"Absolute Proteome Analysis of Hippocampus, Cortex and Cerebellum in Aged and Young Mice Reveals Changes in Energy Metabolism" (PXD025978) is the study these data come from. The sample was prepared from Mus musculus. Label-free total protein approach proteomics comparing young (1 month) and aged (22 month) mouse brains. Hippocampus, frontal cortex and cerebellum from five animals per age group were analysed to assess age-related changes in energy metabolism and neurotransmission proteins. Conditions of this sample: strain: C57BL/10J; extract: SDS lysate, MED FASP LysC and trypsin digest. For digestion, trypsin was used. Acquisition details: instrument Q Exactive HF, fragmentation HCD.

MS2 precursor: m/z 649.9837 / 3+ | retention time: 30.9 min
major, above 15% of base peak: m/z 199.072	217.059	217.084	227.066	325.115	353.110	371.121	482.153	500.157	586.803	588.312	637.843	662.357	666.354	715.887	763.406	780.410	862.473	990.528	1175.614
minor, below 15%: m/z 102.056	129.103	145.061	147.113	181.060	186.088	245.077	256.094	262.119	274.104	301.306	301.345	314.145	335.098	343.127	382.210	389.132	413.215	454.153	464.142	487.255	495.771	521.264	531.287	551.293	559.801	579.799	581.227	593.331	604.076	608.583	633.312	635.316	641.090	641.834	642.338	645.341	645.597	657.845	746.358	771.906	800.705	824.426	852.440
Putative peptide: EDGSEVGVGGAQVTGSNTRK - high
Calculated mass: 1946.9294 Da
Explained intensity: 63%
Bonds covered: 13 of 19
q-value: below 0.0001
Order not shown by the fragments: E1-D2, G3-S4, G15-R19
Annotated peaks: 102.056 a1; 129.103 y1-H2O; 145.061 int(GS); 147.113 y1; 186.088 int(GGA); 217.084 a2; 227.066 b2-H2O; 245.077 b2; 274.104 a3; 314.145 int(GGAQ); 371.121 b4-H2O; 382.210 y7++; 389.132 b4; 487.255 y9-NH3++; 495.771 y9++; 500.157 b5-H2O; 531.287 y10++; 551.293 y11-NH3++; 559.801 y11++; 579.799 y12-NH3++; 588.312 y12++; 637.843 y13++; 645.341 y6-NH3; 657.845 y14-NH3++; 662.357 y6; 666.354 y14++; 715.887 y15++; 763.406 y7; 771.906 y16-NH3++; 780.410 y16++; 852.440 y18++; 862.473 y8; 990.528 y9; 1175.614 y12